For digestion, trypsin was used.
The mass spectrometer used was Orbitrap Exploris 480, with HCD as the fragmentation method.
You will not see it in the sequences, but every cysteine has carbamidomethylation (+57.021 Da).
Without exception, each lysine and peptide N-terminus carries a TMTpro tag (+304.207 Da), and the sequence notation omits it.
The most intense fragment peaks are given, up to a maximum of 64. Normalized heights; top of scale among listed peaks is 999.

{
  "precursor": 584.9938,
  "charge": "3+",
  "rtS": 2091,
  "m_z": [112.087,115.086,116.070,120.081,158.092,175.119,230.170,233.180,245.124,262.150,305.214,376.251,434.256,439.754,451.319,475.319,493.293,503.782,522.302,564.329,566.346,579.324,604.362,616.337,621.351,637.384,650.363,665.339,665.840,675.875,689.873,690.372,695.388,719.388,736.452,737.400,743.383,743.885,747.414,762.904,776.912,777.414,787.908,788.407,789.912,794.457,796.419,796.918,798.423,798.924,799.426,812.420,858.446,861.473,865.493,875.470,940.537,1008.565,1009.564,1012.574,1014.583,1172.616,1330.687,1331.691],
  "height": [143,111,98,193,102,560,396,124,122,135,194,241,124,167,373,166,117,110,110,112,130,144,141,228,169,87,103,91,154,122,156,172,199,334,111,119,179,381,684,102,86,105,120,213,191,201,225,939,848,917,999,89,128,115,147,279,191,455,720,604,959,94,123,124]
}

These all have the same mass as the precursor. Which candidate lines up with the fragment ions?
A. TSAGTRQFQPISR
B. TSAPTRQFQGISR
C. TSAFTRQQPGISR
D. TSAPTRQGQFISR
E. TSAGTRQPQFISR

TSAGTRQPQFISR, candidate E.

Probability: 99%
Labelled peaks: 112.09 (immonium R-NH3), 120.08 (immonium F), 158.09 (y1-NH3), 175.12 (y1), 245.12 (y2-NH3), 262.15 (y2), 305.21 (tag ion), 439.75 (b6²⁺), 493.29 (b2), 503.78 (b7²⁺), 522.30 (y4), 564.33 (b3), 616.34 (b9²⁺), 621.35 (b4), 650.36 (y5), 665.84 (y12-NH3²⁺), 689.87 (b10²⁺), 690.37 (b10²⁺ iso1), 747.41 (y6), 858.45 (y7-NH3), 861.47 (b6-NH3), 875.47 (y7), 1172.62 (y10-NH3), 1330.69 (y12-NH3), 1331.69 (y12-NH3 iso1)